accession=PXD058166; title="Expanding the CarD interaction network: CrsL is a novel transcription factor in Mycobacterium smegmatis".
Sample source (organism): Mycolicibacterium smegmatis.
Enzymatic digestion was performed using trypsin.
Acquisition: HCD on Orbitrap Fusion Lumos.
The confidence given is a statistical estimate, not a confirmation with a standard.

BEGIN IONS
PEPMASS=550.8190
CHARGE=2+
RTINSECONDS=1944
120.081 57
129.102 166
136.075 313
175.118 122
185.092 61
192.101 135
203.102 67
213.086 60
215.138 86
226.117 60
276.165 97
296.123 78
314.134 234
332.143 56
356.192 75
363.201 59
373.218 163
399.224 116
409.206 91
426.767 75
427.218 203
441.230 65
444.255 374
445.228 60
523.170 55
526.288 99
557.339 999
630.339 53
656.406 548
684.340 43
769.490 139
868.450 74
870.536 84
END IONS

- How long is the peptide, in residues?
  Its length is 10 residues.

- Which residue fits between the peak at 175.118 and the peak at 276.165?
  The gap is 101.047, which matches threonine (T), residue mass 101.048.

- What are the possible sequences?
  ETTLVLAPTR
Probability correct: 99%

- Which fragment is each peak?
  y1: 175.118
y2: 276.165
y3: 373.218
y4: 444.255
y5: 557.339
y6: 656.406
y7: 769.490
y8: 870.536
b3: 332.143
b4: 445.228
y3-NH3: 356.192
y8-H2O^2+: 426.767
b2-H2O: 213.086
b3-H2O: 314.134
b4-H2O: 427.218
b5-H2O: 526.288
a2: 203.102
TL internal: 215.138

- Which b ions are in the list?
  b3 and b4.